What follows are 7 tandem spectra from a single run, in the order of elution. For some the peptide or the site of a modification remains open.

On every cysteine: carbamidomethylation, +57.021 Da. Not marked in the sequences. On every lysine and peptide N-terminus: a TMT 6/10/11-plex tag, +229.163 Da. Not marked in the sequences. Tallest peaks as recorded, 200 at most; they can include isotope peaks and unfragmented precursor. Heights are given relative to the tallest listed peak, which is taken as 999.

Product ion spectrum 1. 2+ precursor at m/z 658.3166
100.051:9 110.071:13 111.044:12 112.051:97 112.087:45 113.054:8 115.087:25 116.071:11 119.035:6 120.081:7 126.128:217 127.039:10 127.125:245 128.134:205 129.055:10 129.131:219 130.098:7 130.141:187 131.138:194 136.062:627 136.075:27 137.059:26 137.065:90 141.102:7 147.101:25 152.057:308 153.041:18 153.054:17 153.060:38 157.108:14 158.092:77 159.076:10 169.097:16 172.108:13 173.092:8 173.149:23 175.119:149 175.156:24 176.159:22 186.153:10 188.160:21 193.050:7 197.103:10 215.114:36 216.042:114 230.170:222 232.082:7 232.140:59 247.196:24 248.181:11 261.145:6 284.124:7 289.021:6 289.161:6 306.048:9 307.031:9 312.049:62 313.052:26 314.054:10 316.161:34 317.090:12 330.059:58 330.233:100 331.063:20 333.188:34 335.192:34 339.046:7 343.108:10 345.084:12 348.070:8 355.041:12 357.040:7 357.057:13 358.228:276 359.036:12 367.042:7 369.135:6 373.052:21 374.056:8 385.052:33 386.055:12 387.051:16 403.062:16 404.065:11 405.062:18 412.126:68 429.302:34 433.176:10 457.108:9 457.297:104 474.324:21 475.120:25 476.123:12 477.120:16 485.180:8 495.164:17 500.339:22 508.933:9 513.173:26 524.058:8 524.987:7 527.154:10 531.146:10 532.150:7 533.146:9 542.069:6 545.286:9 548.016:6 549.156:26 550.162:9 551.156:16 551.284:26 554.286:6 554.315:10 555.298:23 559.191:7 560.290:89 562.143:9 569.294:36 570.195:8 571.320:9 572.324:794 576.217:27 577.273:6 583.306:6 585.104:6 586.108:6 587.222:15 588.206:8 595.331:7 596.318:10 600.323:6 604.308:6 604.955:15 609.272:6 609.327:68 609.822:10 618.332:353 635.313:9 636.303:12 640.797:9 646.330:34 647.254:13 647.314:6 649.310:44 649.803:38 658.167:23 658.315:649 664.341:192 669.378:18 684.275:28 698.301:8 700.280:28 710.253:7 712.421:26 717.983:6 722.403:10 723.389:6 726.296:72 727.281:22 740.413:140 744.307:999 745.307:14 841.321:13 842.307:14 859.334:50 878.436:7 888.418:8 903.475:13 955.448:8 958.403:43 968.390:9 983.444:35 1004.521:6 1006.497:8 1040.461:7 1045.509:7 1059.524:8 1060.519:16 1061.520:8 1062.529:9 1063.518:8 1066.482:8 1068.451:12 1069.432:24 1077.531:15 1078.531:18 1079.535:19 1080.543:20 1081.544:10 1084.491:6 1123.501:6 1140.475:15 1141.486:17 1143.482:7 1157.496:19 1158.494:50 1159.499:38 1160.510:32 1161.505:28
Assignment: QVDPAY(+79.97)TGR
P(correct): 99%
Alternatives: none close
Annotated peaks: 112.09 immonium R-NH3, 126.13 tag reporter, 127.13 tag reporter, 128.13 tag reporter, 129.13 tag reporter, 130.14 tag reporter, 131.14 tag reporter, 136.08 immonium Y, 141.10 internal PA-CO, 157.11 y1-H2O, 158.09 y1-NH3, 159.08 internal TG, 169.10 internal PA, 175.12 y1, 215.11 y2-NH3, 216.04 immonium Y(ph), 230.17 cleaved tag, 232.14 y2, 284.12 internal DPA, 316.16 y3-NH3, 317.09 internal Y(+79.97)T-CO, 330.23 a1, 333.19 y3, 345.08 internal Y(+79.97)T, 358.23 b1, 412.13 internal PAY(+79.97), 429.30 a2, 457.30 b2, 513.17 internal PAY(+79.97)T, 527.15 internal DPAY(+79.97), 554.32 b3-H2O, 555.30 b3-NH3, 559.19 y4-NH3, 570.20 internal PAY(+79.97)TG, 572.32 b3, 576.22 y4, 609.33 precursor-H3PO4++, 647.25 y5, 649.31 precursor-H2O++, 649.80 precursor-NH3++, 658.32 precursor++, 669.38 b4, 712.42 a5, 722.40 b5-H2O, 723.39 b5-NH3, 726.30 y6-H2O, 727.28 y6-NH3, 740.41 b5, 744.31 y6, 745.31 y6 isotope, 841.32 y7-H2O, 842.31 y7-NH3, 859.33 y7, 955.45 a6, 958.40 y8, 983.44 b6, 1066.48 b7-H2O, 1084.49 b7, 1123.50 b8-H2O

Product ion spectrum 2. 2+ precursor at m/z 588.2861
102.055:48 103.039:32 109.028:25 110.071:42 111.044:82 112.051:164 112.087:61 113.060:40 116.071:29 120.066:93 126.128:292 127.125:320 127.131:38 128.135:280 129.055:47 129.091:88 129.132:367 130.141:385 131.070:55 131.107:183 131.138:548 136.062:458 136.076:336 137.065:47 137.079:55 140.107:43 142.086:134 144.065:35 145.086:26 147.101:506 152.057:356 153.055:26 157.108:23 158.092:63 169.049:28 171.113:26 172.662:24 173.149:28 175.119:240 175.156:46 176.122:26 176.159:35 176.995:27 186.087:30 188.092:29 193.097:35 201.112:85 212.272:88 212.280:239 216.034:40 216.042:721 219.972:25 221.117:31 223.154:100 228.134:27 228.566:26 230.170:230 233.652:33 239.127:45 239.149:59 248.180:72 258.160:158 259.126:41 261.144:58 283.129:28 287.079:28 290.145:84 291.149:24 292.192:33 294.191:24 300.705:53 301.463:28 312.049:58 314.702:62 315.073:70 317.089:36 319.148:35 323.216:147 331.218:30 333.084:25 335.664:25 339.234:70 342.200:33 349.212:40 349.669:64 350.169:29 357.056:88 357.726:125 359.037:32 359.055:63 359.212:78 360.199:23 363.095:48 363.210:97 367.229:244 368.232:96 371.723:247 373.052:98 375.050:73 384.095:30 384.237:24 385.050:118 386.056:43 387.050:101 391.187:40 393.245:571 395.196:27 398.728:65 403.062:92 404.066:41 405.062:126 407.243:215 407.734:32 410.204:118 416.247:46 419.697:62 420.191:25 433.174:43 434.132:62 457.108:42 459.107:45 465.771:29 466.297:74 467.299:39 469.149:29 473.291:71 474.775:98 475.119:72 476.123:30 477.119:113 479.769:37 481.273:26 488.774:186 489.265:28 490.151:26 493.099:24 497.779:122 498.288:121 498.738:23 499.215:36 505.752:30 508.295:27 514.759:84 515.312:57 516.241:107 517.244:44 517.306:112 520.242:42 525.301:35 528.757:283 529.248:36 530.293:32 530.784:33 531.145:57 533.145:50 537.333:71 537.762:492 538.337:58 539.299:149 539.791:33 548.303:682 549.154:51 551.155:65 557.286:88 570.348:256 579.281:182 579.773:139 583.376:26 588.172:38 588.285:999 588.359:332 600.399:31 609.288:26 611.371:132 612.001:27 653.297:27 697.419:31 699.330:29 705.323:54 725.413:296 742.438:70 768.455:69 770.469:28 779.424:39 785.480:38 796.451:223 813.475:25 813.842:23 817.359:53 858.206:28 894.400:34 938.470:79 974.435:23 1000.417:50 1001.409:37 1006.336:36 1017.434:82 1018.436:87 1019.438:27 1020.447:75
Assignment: ERLNAY(+79.97)T
P(correct): 98%
Alternatives: none close
Annotated peaks: 102.06 y1-H2O, 112.09 immonium R-NH3, 120.07 y1, 126.13 tag reporter, 127.13 tag reporter, 127.13 tag reporter, 128.14 tag reporter, 129.13 tag reporter, 130.14 tag reporter, 131.14 tag reporter, 136.08 immonium Y, 137.08 immonium Y isotope, 216.04 immonium Y(ph), 230.17 cleaved tag, 331.22 a1, 359.21 b1, 363.10 y2, 363.21 b4-NH3++, 371.72 b4++, 384.24 internal RLN, 398.73 b5-NH3++, 407.24 b5++, 434.13 y3, 498.29 b2-NH3, 515.31 b2, 520.24 b6-NH3++, 528.76 b6++, 531.15 y4-NH3, 539.30 precursor-H3PO4++, 579.28 precursor-H2O++, 579.77 precursor-NH3++, 588.29 precursor++, 600.40 a3, 611.37 b3-NH3, 725.41 b4-NH3, 742.44 b4, 785.48 a5, 796.45 b5-NH3, 813.48 b5, 817.36 y6

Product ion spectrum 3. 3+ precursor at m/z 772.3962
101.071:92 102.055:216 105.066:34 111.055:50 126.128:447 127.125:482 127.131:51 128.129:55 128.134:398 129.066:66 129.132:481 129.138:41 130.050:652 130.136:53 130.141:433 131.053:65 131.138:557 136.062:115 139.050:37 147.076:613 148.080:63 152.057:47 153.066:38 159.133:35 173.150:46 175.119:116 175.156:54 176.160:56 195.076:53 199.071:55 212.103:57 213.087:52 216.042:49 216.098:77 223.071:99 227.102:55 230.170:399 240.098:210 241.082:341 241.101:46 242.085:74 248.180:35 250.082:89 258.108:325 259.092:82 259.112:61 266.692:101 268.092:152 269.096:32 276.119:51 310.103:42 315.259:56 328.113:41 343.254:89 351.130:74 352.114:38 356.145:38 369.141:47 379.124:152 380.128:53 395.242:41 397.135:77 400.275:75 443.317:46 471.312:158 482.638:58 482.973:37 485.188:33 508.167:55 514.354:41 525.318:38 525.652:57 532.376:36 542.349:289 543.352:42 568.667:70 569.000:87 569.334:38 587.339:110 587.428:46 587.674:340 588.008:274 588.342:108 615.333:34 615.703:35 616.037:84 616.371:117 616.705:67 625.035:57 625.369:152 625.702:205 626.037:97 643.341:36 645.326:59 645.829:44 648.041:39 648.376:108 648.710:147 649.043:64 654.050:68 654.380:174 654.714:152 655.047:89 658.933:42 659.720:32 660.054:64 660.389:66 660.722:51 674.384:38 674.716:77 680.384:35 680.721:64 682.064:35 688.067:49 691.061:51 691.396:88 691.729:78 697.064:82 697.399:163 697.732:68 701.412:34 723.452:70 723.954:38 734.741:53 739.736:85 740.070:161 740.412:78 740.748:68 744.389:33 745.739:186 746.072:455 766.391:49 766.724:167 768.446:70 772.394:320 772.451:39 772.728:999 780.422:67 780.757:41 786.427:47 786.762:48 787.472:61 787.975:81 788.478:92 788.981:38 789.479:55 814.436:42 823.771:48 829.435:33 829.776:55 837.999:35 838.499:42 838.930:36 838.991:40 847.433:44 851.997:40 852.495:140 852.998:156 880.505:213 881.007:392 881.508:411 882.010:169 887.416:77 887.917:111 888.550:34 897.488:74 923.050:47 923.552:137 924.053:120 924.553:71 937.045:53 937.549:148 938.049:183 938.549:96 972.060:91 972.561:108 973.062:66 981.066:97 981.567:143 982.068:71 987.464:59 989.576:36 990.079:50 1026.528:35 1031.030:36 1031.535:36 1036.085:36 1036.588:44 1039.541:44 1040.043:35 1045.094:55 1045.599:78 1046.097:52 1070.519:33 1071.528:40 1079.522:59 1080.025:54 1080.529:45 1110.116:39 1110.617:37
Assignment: LGAAPEEESAY(+79.97)VAGEKR
P(correct): 90%
Alternatives: none close
Annotated peaks: 102.06 immonium E, 126.13 tag reporter, 127.13 tag reporter, 127.13 tag reporter, 128.13 tag reporter, 128.13 tag reporter, 129.13 tag reporter, 129.14 tag reporter, 130.14 tag reporter, 130.14 tag reporter, 131.14 tag reporter, 175.12 y1, 216.04 immonium Y(ph), 230.17 cleaved tag, 266.69 y2++, 315.26 a1, 343.25 b1, 395.24 y5++, 400.28 b2, 443.32 a3, 471.31 b3, 514.35 a4, 532.38 y2, 542.35 b4, 543.35 b4 isotope, 645.33 y9++, 645.83 y9++ isotope, 701.41 y4-NH3, 739.74 precursor-H3PO4+++, 740.07 precursor-H3PO4+++ isotope, 740.41 precursor-H3PO4+++ 2nd isotope, 740.75 precursor-H3PO4+++ 3rd isotope, 766.39 precursor-H2O+++, 766.72 precursor-NH3+++, 768.45 b6, 772.39 precursor+++, 887.42 y13++, 887.92 y13++ isotope, 888.55 y6, 897.49 b7, 1026.53 b8

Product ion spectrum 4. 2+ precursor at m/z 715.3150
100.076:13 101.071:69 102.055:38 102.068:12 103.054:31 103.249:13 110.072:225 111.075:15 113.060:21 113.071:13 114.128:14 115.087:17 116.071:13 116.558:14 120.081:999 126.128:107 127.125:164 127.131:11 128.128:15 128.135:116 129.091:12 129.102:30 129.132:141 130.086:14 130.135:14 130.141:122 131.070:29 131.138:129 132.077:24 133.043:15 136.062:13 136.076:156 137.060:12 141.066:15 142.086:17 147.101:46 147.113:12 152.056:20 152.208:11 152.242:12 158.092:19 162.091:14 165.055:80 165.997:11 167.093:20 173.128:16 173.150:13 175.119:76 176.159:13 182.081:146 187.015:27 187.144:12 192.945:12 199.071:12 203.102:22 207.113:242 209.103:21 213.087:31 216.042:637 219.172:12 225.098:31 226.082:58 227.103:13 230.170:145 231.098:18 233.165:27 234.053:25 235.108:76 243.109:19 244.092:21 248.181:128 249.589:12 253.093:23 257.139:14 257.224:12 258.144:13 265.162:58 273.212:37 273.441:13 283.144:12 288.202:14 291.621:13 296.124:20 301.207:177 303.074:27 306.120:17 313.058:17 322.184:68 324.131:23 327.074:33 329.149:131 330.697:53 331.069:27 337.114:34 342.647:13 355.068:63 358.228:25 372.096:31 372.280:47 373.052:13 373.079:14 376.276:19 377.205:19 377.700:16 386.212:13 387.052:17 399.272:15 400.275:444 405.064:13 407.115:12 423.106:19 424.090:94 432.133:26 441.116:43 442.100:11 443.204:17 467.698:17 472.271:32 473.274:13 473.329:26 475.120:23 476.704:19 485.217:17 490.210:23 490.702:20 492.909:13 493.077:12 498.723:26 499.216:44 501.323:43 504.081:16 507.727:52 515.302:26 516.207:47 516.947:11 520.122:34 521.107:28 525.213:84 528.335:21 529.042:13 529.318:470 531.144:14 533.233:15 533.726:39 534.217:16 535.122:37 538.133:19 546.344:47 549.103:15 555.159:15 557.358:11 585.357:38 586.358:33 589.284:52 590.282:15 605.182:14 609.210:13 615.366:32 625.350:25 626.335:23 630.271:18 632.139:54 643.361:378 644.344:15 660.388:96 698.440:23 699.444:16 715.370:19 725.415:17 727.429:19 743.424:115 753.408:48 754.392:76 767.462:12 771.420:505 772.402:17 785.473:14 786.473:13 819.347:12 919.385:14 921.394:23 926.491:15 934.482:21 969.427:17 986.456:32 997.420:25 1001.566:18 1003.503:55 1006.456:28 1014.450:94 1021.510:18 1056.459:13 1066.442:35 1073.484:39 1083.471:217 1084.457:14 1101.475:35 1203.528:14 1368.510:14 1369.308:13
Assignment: AVENQY(+79.97)SFY
P(correct): 95%
Alternatives: none close
Annotated peaks: 101.07 immonium Q, 102.06 immonium E, 120.08 immonium F, 126.13 tag reporter, 127.13 tag reporter, 127.13 tag reporter, 128.13 tag reporter, 128.14 tag reporter, 129.13 tag reporter, 130.14 tag reporter, 130.14 tag reporter, 131.14 tag reporter, 136.08 immonium Y, 182.08 y1, 207.11 internal SF-CO, 216.04 immonium Y(ph), 226.08 internal EN-H2O, 230.17 cleaved tag, 235.11 internal SF, 243.11 internal NQ, 244.09 internal EN, 273.21 a1, 301.21 b1, 303.07 internal Y(+79.97)S-CO, 313.06 internal Y(+79.97)S-H2O, 329.15 y2, 331.07 internal Y(+79.97)S, 372.10 internal QY(+79.97), 372.28 a2, 400.28 b2, 501.32 a3, 529.32 b3, 615.37 a4, 625.35 b4-H2O, 626.34 b4-NH3, 643.36 b4, 743.42 a5, 753.41 b5-H2O, 754.39 b5-NH3, 771.42 b5, 986.46 a6, 997.42 b6-NH3, 1014.45 b6, 1073.48 a7, 1083.47 b7-H2O, 1084.46 b7-NH3, 1101.48 b7

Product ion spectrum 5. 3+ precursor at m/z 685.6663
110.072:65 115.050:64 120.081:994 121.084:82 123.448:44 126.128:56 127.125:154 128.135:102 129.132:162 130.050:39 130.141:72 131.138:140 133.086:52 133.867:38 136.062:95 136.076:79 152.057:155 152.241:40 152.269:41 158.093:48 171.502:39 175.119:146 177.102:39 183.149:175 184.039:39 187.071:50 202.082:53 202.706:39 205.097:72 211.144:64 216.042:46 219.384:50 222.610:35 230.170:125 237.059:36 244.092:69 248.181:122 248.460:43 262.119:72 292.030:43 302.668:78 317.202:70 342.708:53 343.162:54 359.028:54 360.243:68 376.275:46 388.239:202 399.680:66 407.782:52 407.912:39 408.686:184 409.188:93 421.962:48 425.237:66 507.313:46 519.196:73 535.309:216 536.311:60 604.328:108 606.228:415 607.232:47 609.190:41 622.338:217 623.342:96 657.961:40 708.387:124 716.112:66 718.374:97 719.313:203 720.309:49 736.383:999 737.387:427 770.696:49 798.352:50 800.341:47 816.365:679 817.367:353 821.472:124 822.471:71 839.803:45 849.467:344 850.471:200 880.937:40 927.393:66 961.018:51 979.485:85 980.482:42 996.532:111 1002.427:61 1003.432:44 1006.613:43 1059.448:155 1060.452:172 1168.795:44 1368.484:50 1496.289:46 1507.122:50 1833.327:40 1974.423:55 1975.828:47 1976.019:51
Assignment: SAFSNLFGGEPLSY(+79.97)TR
P(correct): 99%
Alternatives: none close
Annotated peaks: 115.05 internal GG, 120.08 immonium F, 121.08 immonium F isotope, 126.13 tag reporter, 127.13 tag reporter, 128.14 tag reporter, 129.13 tag reporter, 130.14 tag reporter, 131.14 tag reporter, 136.08 immonium Y, 158.09 y1-NH3, 175.12 y1, 177.10 internal FG-CO, 183.15 internal PL-CO, 187.07 internal GE, 202.08 internal SN, 205.10 internal FG, 211.14 internal PL, 216.04 immonium Y(ph), 230.17 cleaved tag, 244.09 internal GGE, 262.12 internal FGG, 317.20 b1, 360.24 a2, 388.24 b2, 399.68 y6-H2O++, 408.69 y6++, 409.19 y6++ isotope, 507.31 a3, 519.20 y3, 535.31 b3, 536.31 b3 isotope, 604.33 b4-H2O, 606.23 y4, 607.23 y4 isotope, 622.34 b4, 623.34 b4 isotope, 708.39 a5, 718.37 b5-H2O, 719.31 y5, 736.38 b5, 737.39 b5 isotope, 798.35 y6-H2O, 816.37 y6, 817.37 y6 isotope, 821.47 a6, 822.47 a6 isotope, 849.47 b6, 850.47 b6 isotope, 927.39 y7-H2O, 996.53 b7, 1002.43 y8, 1003.43 y8 isotope, 1059.45 y9, 1060.45 y9 isotope

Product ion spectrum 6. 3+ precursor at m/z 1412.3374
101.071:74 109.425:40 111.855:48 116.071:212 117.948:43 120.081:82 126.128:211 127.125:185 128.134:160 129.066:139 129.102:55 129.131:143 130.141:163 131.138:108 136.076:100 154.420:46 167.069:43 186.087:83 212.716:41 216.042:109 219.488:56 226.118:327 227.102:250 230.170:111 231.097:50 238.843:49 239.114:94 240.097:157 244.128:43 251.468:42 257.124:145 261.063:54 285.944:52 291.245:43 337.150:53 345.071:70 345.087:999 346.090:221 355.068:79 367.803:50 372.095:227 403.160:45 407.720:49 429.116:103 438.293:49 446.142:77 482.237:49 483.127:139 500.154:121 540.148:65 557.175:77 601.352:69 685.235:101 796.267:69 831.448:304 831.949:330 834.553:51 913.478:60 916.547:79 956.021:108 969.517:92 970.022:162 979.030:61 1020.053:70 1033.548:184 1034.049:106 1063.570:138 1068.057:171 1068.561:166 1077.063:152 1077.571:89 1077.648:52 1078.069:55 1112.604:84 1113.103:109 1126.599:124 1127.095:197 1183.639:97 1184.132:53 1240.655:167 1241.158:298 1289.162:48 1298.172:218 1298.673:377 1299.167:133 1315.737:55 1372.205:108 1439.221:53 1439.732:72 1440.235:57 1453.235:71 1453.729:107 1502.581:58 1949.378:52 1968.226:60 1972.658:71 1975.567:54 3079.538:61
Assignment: EKAEERPTFDYLQSVLDDFYTATEGQY(+79.97)QQQP
P(correct): 75%
Alternatives: EKAEERPTFDYLQSVLDDFY(+79.97)TATEGQYQQQP [5%]
Annotated peaks (top candidate): 101.07 immonium Q, 116.07 y1, 120.08 immonium F, 126.13 tag reporter, 127.13 tag reporter, 128.13 tag reporter, 129.13 tag reporter, 130.14 tag reporter, 131.14 tag reporter, 136.08 immonium Y, 216.04 immonium Y(ph), 226.12 y2-H2O, 227.10 y2-NH3, 230.17 cleaved tag, 244.13 y2, 429.12 internal GQY(+79.97), 482.24 y4-H2O, 500.15 internal QY(+79.97)Q, 557.18 internal GQY(+79.97)Q, 601.35 b6++, 831.45 b10++, 831.95 b10++ isotope, 916.55 b4, 969.52 b12++, 970.02 b12++ isotope, 1033.55 b13++, 1034.05 b13++ isotope, 1068.06 b14-H2O++, 1068.56 b14-H2O++ isotope, 1077.06 b14++, 1077.57 b14++ isotope, 1078.07 b14++ 2nd isotope, 1126.60 b15++, 1127.10 b15++ isotope, 1240.66 b17++, 1241.16 b17++ isotope, 1289.16 b18-H2O++, 1298.17 b18++, 1298.67 b18++ isotope, 1299.17 b18++ 2nd isotope, 1453.24 b20++, 1453.73 b20++ isotope

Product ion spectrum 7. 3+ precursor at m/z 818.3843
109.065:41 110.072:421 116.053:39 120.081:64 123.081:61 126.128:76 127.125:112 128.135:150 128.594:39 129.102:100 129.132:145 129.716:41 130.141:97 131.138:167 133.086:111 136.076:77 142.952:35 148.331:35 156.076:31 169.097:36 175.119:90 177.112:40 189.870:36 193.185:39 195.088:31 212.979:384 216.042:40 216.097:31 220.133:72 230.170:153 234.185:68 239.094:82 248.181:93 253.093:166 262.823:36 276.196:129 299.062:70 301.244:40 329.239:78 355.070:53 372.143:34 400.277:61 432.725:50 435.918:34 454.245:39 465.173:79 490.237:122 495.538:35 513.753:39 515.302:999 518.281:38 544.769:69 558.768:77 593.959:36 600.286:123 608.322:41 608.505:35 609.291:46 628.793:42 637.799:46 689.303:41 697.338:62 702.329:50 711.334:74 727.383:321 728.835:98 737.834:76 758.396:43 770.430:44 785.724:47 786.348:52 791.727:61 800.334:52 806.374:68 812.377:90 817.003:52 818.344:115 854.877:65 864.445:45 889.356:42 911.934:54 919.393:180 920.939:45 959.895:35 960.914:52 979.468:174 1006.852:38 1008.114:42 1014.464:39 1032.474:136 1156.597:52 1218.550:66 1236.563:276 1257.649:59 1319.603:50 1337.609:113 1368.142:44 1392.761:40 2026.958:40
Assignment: VADPDHDHTGFLTEY(+79.97)VATR
P(correct): 99%
Alternatives: none close
Annotated peaks: 110.07 immonium H, 120.08 immonium F, 126.13 tag reporter, 127.13 tag reporter, 128.14 tag reporter, 129.13 tag reporter, 130.14 tag reporter, 131.14 tag reporter, 136.08 immonium Y, 175.12 y1, 216.04 immonium Y(ph), 230.17 cleaved tag, 253.09 internal DH, 301.24 a1, 329.24 b1, 400.28 b2, 432.73 b6++, 465.17 internal DPDH, 490.24 b7++, 515.30 b3, 558.77 b8++, 600.29 b9-H2O++, 609.29 b9++, 628.79 b10-H2O++, 637.80 b10++, 689.30 y5, 702.33 b11-H2O++, 711.33 b11++, 727.38 b5, 728.84 y12-H2O++, 737.83 y12++, 785.72 precursor-H3PO4+++, 786.35 y13-H2O++, 800.33 y6-H2O, 812.38 precursor-H2O+++, 854.88 y14-H2O++, 864.45 b6, 919.39 y7, 960.91 y16-H2O++, 979.47 b7, 1014.46 y8-H2O, 1032.47 y8, 1218.55 y10-H2O, 1236.56 y10, 1319.60 y11-H2O, 1337.61 y11

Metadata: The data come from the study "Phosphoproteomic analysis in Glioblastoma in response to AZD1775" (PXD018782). Material from Homo sapiens was analysed. Protease: trypsin. These are HCD spectra.